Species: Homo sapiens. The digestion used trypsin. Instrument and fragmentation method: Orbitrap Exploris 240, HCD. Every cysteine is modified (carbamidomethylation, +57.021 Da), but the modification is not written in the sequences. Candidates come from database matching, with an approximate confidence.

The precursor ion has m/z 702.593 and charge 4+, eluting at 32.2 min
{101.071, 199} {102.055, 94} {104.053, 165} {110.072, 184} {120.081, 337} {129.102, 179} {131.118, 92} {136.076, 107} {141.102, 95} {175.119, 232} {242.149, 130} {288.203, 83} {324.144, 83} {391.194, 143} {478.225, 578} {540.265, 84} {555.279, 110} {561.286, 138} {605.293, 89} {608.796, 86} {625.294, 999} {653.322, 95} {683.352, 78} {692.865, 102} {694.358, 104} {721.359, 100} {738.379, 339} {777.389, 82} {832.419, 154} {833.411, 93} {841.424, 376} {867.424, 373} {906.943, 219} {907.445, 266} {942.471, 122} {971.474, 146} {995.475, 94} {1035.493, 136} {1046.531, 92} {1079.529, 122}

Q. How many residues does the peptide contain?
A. It has 23 residues.

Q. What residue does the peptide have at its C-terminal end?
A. Residue: arginine (R).

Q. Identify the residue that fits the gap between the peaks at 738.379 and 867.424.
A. The separation is 129.045, consistent with glutamate (E) at residue mass 129.043.

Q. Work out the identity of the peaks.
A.
y1 +R: 175.12
y3 +SE: 391.19
y4 +S: 478.23
y5 +F: 625.29
y6 +L: 738.38
y7 +E: 867.42
y8 +Q: 995.48
b2 +LQ: 242.15
b6: 721.36
b11++: 683.35
b13++ +ST: 777.39
b14++ +Q: 841.42
b14+++: 561.29
b15++ +M: 906.94
b17++ +QE: 1035.49
immonium Q: 101.07
immonium E: 102.06
immonium M: 104.05
immonium H: 110.07
immonium F: 120.08
b15++ M+1: 907.45

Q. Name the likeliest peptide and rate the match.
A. LQQHVDKLEHHSTQMQELFSSER
Confidence: 0.99

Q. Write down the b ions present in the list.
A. b2, b6, b11, b13, b14, b15 and b17.